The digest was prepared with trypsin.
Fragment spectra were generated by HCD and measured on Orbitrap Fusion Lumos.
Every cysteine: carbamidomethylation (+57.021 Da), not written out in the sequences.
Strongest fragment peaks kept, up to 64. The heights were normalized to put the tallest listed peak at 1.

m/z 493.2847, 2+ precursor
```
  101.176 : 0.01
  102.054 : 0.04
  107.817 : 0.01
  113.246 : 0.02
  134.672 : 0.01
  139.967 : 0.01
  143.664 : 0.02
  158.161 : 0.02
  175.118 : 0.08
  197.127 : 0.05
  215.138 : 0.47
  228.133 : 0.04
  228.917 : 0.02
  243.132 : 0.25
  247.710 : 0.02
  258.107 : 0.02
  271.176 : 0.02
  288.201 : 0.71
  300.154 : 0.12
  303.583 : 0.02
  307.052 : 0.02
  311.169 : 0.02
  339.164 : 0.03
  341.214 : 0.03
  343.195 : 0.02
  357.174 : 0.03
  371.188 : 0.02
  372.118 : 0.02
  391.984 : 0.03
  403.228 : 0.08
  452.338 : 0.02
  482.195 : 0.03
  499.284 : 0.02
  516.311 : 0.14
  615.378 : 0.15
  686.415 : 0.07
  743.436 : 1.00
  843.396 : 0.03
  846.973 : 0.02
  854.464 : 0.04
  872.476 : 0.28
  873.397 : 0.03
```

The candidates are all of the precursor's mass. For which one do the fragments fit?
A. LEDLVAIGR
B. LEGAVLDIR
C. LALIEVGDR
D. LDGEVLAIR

LEGAVLDIR, choice B.

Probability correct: 99%
Labelled peaks: 102.05: immonium E, 175.12: y1, 215.14: a2, 228.13: int. GAV, 243.13: b2, 258.11: int. EGA, 271.18: y2-NH3, 288.20: y2, 300.15: b3, 341.21: int. GAVL, 343.20: a4, 357.17: int. EGAV, 371.19: b4, 403.23: y3, 499.28: y4-NH3, 516.31: y4, 615.38: y5, 686.42: y6, 743.44: y7, 854.46: y8-H2O, 872.48: y8